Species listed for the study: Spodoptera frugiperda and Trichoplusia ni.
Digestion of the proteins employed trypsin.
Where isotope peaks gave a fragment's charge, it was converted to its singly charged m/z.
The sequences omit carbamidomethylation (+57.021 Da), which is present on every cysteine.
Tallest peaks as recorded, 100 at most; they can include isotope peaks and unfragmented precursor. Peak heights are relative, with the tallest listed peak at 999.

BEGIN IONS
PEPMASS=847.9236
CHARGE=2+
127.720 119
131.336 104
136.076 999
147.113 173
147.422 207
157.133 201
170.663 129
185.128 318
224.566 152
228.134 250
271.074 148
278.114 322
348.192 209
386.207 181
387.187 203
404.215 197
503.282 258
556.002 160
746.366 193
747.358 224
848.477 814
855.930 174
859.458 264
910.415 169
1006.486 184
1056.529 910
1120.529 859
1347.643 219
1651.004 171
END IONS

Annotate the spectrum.
immonium Y 136.076
y1 147.113
a2 157.133
b2 185.128
internal-NI 228.134
internal-YN 278.114
b3 348.192
y3-18 386.207
y3-17 387.187
y3 404.215
y4 503.282
y6 746.366
y7 859.458
y8 1006.486
y9-64 1056.529
y9 1120.529

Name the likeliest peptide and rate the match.
LAYNINM[Oxidation]LNEVQEK
Confidence: 99%
Runners-up: n/a

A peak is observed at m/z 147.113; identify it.
At m/z 147.113: y1, corresponding to the last residue (K), charge 1+.

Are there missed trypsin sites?
It has none.

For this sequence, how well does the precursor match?
The calculated value is m/z 847.9245, and the resulting error is -1.1 ppm.